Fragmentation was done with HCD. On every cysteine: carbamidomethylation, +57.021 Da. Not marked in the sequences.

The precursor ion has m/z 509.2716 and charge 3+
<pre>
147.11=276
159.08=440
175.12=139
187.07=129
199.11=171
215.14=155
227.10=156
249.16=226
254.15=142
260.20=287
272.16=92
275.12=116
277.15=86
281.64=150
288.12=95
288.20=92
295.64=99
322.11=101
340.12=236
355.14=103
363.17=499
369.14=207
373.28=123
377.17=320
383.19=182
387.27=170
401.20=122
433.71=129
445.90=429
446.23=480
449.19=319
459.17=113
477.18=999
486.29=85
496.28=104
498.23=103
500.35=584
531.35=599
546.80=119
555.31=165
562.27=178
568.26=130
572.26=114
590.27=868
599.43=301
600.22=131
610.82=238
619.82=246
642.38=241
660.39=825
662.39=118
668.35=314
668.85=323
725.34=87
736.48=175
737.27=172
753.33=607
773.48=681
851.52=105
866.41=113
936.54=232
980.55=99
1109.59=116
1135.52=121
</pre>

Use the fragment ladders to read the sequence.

Since the precursor at m/z 509.2716 has charge 3+, its neutral mass is 1524.793 Da.

y series, read from the C-terminus, beginning at water plus a proton (19.018):
y1 147.11: +128.09 = K
y2 260.20: +113.09 = L/I
y3 373.28: +113.08 = L/I
y5 531.35: +158.07 = tentatively A + S, or G + T, order unknown
y6 660.39: +129.04 = E
y7 773.48: +113.09 = L/I
y8 936.54: +163.06 = Y
Interval from the last y ion to the full peptide (MH+): 589.26 = residues not identified by this step

b-ion ladder, read starting at the N-terminus, from a single proton (1.007):
b 340.12: +339.11 = residues not identified by this step
b 477.18: +137.06 = H
b 590.27: +113.09 = L/I
b 753.33: +163.06 = Y
b 866.41: +113.08 = L/I

These singly charged ions give only part of the sequence: [gap 339.11]HLYLE[gap 158.07]LLK. L stands for leucine or isoleucine, which have the same mass.

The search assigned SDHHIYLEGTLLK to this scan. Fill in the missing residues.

SDH weighs 339.118, for the gap of 339.11.
GT weighs 158.069, for the gap of 158.07.
Whole peptide: calculated 1524.794 Da, measured 1524.793.

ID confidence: 99%
Explained peaks: y1 = 147.11 | y2 = 260.20 | y3 = 373.28 | y5 = 531.35 | y6 = 660.39 | y7 = 773.48 | y8 = 936.54 | b3 = 340.12 | b4 = 477.18 | b5 = 590.27 | b5^2+ = 295.64 | b6 = 753.33 | b6^2+ = 377.17 | b7 = 866.41 | b7^2+ = 433.71 | b8^2+ = 498.23 | y6-H2O = 642.38 | b3-H2O = 322.11 | b4-H2O = 459.17 | b5-H2O = 572.26 | b10-H2O = 1135.52 | b10-H2O^2+ = 568.26 | a4 = 449.19 | a5 = 562.27 | a6 = 725.34 | internal GT = 159.08 | internal EG = 187.07 | internal TL = 215.14 | internal IY-CO = 249.16 | internal GTL-H2O = 254.15 | internal GTL = 272.16 | internal HH = 275.12 | internal IY = 277.15 | internal EGT = 288.12 | internal LEGT = 401.20